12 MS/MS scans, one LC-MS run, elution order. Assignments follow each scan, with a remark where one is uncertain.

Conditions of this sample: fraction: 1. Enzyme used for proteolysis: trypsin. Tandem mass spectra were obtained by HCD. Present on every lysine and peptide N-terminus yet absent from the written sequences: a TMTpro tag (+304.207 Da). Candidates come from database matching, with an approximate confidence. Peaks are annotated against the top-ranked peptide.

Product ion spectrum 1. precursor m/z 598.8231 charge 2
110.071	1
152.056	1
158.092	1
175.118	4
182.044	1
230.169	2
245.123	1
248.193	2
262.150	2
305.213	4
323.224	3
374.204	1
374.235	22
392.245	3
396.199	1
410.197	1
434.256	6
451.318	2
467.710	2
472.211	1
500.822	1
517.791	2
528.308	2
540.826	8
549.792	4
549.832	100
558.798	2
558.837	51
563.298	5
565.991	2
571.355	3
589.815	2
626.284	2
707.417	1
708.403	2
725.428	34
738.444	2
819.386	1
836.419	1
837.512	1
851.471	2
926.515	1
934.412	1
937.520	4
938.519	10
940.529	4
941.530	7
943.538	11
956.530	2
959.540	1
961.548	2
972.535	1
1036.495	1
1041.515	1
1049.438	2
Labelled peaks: y1 +R 175.118, y2 +S 262.150, y5 +PIV 571.355, y7 +PG 725.428, b1 +S(ph) 472.211, b3 +PG 626.284, b5 +PI 836.419, y1-NH3 158.092, y2-NH3 245.123, y7-H2O 707.417, y7-NH3 708.403, b3-H3PO4 528.308, b5-H3PO4 738.444, b6-H3PO4 837.512, prec-H3PO4++ 549.832, prec-H2O++ 589.815, intact tag 305.213
Peptide matches:
1) S(ph)PGPIVSR | 99%
Intensity explained: 48%; Order not fixed by the main ion series: P2-G3, P4-I5

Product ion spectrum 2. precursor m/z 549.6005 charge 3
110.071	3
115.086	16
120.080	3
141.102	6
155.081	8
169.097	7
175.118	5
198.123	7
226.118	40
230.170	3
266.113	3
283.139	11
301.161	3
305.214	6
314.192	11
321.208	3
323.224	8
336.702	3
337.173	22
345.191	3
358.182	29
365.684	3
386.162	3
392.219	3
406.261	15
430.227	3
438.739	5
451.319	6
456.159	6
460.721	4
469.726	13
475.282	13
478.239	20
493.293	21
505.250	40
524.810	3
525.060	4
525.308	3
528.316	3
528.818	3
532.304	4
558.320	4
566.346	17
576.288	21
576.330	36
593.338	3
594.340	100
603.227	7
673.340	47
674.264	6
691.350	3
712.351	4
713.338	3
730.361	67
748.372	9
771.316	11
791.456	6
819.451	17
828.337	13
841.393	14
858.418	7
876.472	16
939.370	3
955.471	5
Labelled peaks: y1 +R 175.118, y4 +GGS(ph) 456.159, y5 +F 603.227, y6 +A 674.264, y7 +P 771.316, y7++ 386.162, y8 +G 828.337, b1 +T 406.261, b2 +S 493.293, b3 +T 594.340, b5 +PQ 819.451, b6 +G 876.472, y3-H3PO4 301.161, y4-H3PO4 358.182, y5-H3PO4 505.250, y6-H3PO4 576.288, y7-H3PO4 673.340, y7-H3PO4++ 337.173, y8-H3PO4 730.361, y8-H3PO4++ 365.684, y9-H3PO4 858.418, y9-NH3 939.370, y10-H3PO4 955.471, y10-H3PO4++ 478.239, b2-H2O 475.282, b3-H2O 576.330, a3 566.346, a5 791.456, int. PA-CO 141.102, int. GP 155.081, int. PA 169.097, int. PQ-CO 198.123, int. PQ 226.118, int. PQG 283.139, imm. F 120.080, intact tag 305.214
Peptide matches:
1) TSTPQGPAFGGS(ph)R | 98%
Intensity explained: 82%; Order not fixed by the main ion series: P4-Q5, G10-S12

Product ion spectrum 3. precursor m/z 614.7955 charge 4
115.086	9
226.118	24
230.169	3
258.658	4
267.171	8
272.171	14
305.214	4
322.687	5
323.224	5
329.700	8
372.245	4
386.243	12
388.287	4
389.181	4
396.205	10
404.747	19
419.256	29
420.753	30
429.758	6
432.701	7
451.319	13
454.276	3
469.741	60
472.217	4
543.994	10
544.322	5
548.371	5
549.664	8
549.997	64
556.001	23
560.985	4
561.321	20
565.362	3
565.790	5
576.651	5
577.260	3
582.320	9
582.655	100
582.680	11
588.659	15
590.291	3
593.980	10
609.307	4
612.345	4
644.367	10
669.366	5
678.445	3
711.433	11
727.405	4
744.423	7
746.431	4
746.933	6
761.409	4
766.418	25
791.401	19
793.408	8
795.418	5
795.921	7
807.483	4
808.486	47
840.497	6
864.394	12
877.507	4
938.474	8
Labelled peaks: y2 +PR 272.171, y8 864.394, y8++ 432.701, b1 +N 419.256, b3 +PQ 644.367, b4 +M(ox) 791.401, y4-H3PO4 454.276, y6-H3PO4 612.345, y7-H3PO4 669.366, y8-H3PO4 766.418, b4-CH4SO 727.405, intact tag 305.214
Peptide matches:
1) NPQM(ox)PQYTSPQPGSALS(ph)PR | 85%
2) anything else | 15%
Intensity explained: 17%; Order not fixed by the main ion series: P2-Q3, P5-Q11, P12-S17, P18-R19

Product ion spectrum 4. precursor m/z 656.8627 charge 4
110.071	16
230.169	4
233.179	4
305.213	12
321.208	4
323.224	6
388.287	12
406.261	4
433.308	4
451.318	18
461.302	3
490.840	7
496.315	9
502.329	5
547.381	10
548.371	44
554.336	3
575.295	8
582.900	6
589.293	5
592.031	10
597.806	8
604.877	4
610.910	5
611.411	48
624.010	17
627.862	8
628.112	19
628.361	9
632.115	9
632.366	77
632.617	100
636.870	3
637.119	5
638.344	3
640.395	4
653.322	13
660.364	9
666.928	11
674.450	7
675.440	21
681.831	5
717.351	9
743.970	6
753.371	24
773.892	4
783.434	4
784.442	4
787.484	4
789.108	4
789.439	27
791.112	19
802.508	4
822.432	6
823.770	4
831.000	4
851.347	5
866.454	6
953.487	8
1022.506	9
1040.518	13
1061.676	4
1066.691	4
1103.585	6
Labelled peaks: y1 +K 451.318, y2 +P 548.371, y3++ +K 490.840, y4++ +L 547.381, y5++ +A 582.900, y6++ +G 611.411, y7++ +Q 675.440, y8++ +H 743.970, y8+++ 496.315, y9++ +S 787.484, y10++ +S 831.000, y10+++ 554.336, y11+++ +I 592.031, b1 +T 406.261, b4 +YS(ph)D 851.347, y1-H2O 433.308, y7-NH3++ 666.928, b3-H3PO4 638.344, b4-H3PO4 753.371, b5-H3PO4 866.454, b6-H3PO4 953.487, b7-H3PO4 1040.518, b8-H3PO4++ 589.293, b9-H3PO4++ 653.322, b10-H3PO4++ 681.831, b11-H3PO4++ 717.351, b12-H3PO4++ 773.892, prec-H3PO4++++ 632.366, int. GALK 674.450, imm. H 110.071, intact tag 305.213, prec-H3PO4++++ isotope 632.617
Peptide matches:
1) TYS(ph)DISSHQGALKPK | 95%
Intensity explained: 68%; Order not fixed by the main ion series: Y2-D4

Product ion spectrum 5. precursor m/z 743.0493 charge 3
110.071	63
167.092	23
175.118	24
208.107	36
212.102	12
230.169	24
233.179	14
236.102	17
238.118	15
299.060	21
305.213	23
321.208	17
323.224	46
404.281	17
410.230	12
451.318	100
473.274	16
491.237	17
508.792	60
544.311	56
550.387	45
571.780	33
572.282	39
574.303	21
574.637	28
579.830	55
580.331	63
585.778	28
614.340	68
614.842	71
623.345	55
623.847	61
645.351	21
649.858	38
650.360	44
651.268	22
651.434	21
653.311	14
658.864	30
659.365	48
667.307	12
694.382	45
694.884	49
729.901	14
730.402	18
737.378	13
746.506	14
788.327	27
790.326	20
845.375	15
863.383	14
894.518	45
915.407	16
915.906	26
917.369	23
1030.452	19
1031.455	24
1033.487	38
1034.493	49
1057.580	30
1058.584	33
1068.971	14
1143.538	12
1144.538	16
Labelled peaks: y1 +K 451.318, y2 +V 550.387, y3 +T 651.434, y6 +GGE 894.518, y7 +Y 1057.580, b1 +V 404.281, b4 +Y(ph)ES 863.383, b6 +IG 1033.487, b7++ +H 585.778, b8++ +Y 667.307, b4-H2O 845.375, imm. H 110.071, intact tag 305.213, y7 isotope 1058.584
Peptide matches:
1) VY(ph)ESIGHYGGETVK | 99%
Intensity explained: 24%; Order not fixed by the main ion series: Y2-S4, I5-G6, G9-E11

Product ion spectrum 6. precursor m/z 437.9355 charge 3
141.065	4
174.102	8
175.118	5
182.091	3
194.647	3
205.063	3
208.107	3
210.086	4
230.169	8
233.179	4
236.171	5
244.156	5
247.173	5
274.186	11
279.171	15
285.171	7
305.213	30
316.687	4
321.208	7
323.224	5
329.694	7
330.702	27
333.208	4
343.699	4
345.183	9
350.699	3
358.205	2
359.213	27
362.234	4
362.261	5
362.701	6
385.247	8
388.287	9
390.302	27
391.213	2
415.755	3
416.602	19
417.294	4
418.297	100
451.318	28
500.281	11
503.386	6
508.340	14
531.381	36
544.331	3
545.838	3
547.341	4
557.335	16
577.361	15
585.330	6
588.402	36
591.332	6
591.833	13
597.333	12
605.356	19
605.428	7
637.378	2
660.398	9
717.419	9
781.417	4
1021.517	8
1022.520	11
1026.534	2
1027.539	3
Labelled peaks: y1 +K 451.318, y2 +G 508.340, y3 +S(-h2o) 577.361, y4++ +M(ox) 362.701, y5 +G 781.417, y5++ 391.213, b1 +L 418.297, b2 +L 531.381, b3 +G 588.402, y4-CH4SO 660.398, y4-CH4SO++ 330.702, y5-CH4SO 717.419, y5-CH4SO++ 359.213, a1 390.302, a2 503.386, prec-CH4SO+++ 416.602, int. GM(ox) 205.063, intact tag 305.213
Peptide matches:
1) LLGM(ox)S(-h2o)GK | 90%
Intensity explained: 57%; Order not fixed by the main ion series: none

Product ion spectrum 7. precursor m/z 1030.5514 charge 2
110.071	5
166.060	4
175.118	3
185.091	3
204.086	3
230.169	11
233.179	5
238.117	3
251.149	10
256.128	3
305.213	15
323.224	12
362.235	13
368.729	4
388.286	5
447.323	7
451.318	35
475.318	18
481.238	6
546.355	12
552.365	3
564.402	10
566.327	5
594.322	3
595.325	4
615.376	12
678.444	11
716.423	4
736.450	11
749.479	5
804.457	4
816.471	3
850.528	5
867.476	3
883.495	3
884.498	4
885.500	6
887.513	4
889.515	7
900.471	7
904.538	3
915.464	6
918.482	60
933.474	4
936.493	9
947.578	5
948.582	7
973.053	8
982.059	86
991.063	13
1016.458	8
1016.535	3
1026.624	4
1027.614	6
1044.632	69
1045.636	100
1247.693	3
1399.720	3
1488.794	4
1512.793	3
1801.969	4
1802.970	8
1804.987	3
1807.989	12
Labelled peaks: y1 +K 451.318, y2 +I 564.402, y3 +N 678.444, y4 +A 749.479, y5 +T 850.528, y6 +P 947.578, y7 +P 1044.632, b1 +G 362.235, b2 +I 475.318, b3 +A 546.355, b7 1016.458, y7-H2O 1026.624, y7-NH3 1027.614, b4-H3PO4 615.376, b5-H3PO4 716.423, b7-H3PO4 918.482, a2 447.323, int. PPTAN 481.238, int. PPTANI 594.322, intact tag 305.213
Peptide matches:
1) GIAS(ph)TSDPPTANIK | 60%
2) GIASTS(ph)DPPTANIK | 25%
3) GIAST(ph)SDPPTANIK | 10%
The doubt is over which residue is modified.

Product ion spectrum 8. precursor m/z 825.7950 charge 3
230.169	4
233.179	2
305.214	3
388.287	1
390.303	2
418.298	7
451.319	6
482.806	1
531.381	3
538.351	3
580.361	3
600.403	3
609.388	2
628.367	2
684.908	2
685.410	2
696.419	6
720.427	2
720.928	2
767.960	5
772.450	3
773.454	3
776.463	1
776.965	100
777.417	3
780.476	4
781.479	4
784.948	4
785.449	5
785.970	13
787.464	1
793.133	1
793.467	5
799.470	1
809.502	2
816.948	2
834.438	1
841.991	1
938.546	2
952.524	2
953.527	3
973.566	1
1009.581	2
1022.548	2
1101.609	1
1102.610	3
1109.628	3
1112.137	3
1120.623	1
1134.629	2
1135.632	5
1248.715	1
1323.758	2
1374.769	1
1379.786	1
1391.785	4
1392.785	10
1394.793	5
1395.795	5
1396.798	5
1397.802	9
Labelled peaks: y1 +K 451.319, y2 +S 538.351, y3 +A 609.388, y4 +S 696.419, y5 +I 809.502, y6 +E 938.546, y7 +A 1009.581, b4-H3PO4++ 482.806, b7-H3PO4++ 628.367, b8-H3PO4++ 684.908, b9-H3PO4++ 720.427, b10-H3PO4++ 784.948, prec-H3PO4+++ 793.133, intact tag 305.214, b8-H3PO4++ isotope 685.410, b9-H3PO4++ isotope 720.928, b10-H3PO4++ isotope 785.449
Peptide matches:
1) KTGS(ph)YGALAEISASK | 75%
2) KT(ph)GSYGALAEISASK | 15%
The doubt is over which residue is modified.

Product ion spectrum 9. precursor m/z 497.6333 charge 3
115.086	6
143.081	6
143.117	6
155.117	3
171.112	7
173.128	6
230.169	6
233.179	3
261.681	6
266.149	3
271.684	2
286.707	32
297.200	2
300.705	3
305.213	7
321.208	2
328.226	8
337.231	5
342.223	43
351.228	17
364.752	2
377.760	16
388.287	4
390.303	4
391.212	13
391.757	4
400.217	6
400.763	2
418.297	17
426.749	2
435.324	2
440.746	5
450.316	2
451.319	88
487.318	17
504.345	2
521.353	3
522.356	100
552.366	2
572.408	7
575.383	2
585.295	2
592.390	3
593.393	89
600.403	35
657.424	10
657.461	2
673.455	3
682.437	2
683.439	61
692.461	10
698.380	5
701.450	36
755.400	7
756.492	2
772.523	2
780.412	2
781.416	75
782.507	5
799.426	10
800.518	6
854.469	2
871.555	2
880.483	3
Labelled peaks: y1 +K 451.319, y2 +A 522.356, y2++ 261.681, y3 +A 593.393, y3++ 297.200, y4 +V 692.461, b1 +I 418.297, b2 +S(ph) 585.295, b3 +L 698.380, b4 +T 799.426, y2-H2O 504.345, y3-H2O 575.383, b2-H3PO4 487.318, b3-H3PO4 600.403, b4-H3PO4 701.450, b4-H2O 781.416, b5-H3PO4 800.518, b5-H2O 880.483, b6-H3PO4 871.555, a1 390.303, int. AA-CO 115.086, int. AA 143.081, int. VA-CO 143.117, int. VA 171.112, intact tag 305.213
Peptide matches:
1) IS(ph)LTVAAK | 99%
Intensity explained: 64%; Order not fixed by the main ion series: none

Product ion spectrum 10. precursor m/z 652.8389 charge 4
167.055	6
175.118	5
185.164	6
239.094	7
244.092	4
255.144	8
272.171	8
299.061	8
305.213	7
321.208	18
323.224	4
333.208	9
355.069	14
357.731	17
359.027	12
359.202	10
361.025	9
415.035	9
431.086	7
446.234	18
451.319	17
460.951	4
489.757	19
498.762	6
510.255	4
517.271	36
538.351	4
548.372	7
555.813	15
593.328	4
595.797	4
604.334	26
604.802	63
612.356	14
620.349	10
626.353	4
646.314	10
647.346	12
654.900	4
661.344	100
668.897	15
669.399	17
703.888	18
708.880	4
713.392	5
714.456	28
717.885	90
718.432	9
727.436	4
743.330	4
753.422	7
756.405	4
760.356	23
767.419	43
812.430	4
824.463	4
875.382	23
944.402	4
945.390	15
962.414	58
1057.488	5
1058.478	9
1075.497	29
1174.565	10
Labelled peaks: y1 +R 175.118, y2 +P 272.171, y3 +S 359.202, y4 +S 446.234, y5 +A 517.271, y6 +E 646.314, y7 +N 760.356, y8 +D 875.382, y9 +S 962.414, y10 +L 1075.497, y11 +V 1174.565, b4 812.430, b6++ +PS 498.762, b8++ +PD 604.802, b9++ +I 661.344, b10++ +I 717.885, b11++ +V 767.419, y2-NH3 255.144, y7-NH3 743.330, y9-H2O 944.402, y9-NH3 945.390, y10-H2O 1057.488, y10-NH3 1058.478, b4-H3PO4 714.456, b4-H3PO4++ 357.731, b6-H2O++ 489.757, b8-H3PO4++ 555.813, b8-H2O++ 595.797, b9-H3PO4++ 612.356, b10-H3PO4++ 668.897, b10-H2O++ 708.880, b11-H3PO4++ 718.432, int. NE 244.092, int. PSPDI 510.255, intact tag 305.213, b10-H3PO4++ isotope 669.399
Peptide matches:
1) GRLT(ph)PSPDIIVLSDNEASSPR | 90%
Intensity explained: 75%; Order not fixed by the main ion series: G1-T4, P5-S6, P7-D8

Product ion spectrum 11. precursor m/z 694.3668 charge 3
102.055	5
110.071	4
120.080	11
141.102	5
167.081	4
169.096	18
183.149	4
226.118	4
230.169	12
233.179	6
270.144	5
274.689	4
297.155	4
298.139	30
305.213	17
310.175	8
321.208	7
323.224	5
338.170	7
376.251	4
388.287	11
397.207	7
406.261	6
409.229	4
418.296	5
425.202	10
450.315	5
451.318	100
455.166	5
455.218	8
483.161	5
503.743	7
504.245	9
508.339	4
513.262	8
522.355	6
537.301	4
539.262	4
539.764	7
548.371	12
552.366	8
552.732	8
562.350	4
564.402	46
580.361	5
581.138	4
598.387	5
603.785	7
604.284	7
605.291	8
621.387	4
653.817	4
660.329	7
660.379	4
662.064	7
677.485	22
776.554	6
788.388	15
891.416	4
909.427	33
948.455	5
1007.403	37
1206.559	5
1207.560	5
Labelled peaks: y1 +K 451.318, y2 +I 564.402, y3 +L 677.485, y4 +V 776.554, b1 +T 406.261, b2 +M 537.301, b6 1007.403, b6-H3PO4 909.427, b9-H3PO4 1206.559, int. PA-CO 141.102, int. PA 169.096, int. PAE 298.139, int. PAEV 397.207, imm. E 102.055, intact tag 305.213, b9-H3PO4 isotope 1207.560
Peptide matches:
1) TMSTS(ph)DPAEVLIK selected as M+1 | 40%
2) TMS(ph)TSDPAEVLIK selected as M+1 | 35%
3) TMST(ph)SDPAEVLIK selected as M+1 | 20%
The doubt is over which residue is modified.

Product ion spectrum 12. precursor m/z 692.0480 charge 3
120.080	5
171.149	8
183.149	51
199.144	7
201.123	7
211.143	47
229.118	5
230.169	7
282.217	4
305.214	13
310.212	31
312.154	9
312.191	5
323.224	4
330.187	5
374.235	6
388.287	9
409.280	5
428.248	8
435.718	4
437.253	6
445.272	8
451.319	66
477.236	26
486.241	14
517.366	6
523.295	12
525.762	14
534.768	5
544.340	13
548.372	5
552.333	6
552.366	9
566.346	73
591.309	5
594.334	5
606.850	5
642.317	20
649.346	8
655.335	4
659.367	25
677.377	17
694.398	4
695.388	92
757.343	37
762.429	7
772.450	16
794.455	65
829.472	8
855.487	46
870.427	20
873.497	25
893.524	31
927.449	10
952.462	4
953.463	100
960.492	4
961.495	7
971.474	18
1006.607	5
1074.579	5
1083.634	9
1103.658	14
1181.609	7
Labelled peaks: y1 +K 451.319, y2 +D 566.346, y3 +E 695.388, y4 +V 794.455, y5 +V 893.524, y6 +I 1006.607, y7 +P 1103.658, y7++ 552.333, b3 +S(ph)AV 642.317, b4 +D 757.343, b5 +L 870.427, b6 +T 971.474, b8 +PI 1181.609, y3-H2O 677.377, b2-H3PO4 445.272, b3-H3PO4 544.340, b4-H3PO4 659.367, b5-H3PO4 772.450, b6-H3PO4 873.497, b6-H2O 953.463, b8-H3PO4 1083.634, int. VV-CO 171.149, int. PI-CO 183.149, int. VV 199.144, int. DL-CO 201.123, int. PI 211.143, int. DL 229.118, int. PIV 310.212, int. LTP 312.191, int. PIVV 409.280, intact tag 305.214
Peptide matches:
1) S(ph)AVDLTPIVVEDK | 99%
Intensity explained: 75%; Order not fixed by the main ion series: S1-V3